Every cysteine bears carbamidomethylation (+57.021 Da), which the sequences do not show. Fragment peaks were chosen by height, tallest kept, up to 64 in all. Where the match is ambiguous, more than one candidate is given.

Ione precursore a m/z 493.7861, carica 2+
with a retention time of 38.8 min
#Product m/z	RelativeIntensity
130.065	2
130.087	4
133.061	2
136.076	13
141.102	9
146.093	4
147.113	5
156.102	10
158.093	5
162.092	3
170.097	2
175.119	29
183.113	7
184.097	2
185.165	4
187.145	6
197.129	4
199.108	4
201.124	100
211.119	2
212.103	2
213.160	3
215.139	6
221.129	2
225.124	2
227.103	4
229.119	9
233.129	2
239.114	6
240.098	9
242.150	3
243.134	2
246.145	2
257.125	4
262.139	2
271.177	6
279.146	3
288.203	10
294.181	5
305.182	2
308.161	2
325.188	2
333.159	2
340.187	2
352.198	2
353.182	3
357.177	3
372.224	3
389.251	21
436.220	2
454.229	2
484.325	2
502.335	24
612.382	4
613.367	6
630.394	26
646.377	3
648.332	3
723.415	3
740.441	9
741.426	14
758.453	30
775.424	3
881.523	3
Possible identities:
  DIQQLTLR, confident, 99%
Modified residues: none | Monoisotopic mass: 985.5556 Da | Precursor error: +2.0 ppm | Bonds covered: 6 of 7 | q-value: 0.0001 | Observed mass: 985.558 Da | Order not shown by the fragments: D1-I2
Assignments: 201.124 a2, 758.453 y6, 175.119 y1, 630.394 y5, 502.335 y4, 389.251 y3, 741.426 y6-NH3, 288.203 y2, 229.119 b2, 740.441 y6-H2O, 613.367 y5-NH3, 271.177 y2-NH3, 187.145 int. LT-CO, 215.139 int. LT, 158.093 y1-NH3, 257.125 int. QQ, 612.382 y5-H2O, 197.129 int. LT-H2O, 357.177 b3, 242.150 int. IQ, 372.224 y3-NH3, 484.325 y4-H2O

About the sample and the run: Biological source: Equus caballus. The sample: material: synovial fluid; health: healthy; collection: post mortem, abattoir; extract: ProteoMiner low-abundance protein enrichment, on-bead tryptic digest. The proteins underwent trypsin digestion. Measurements were performed with Q Exactive as the instrument.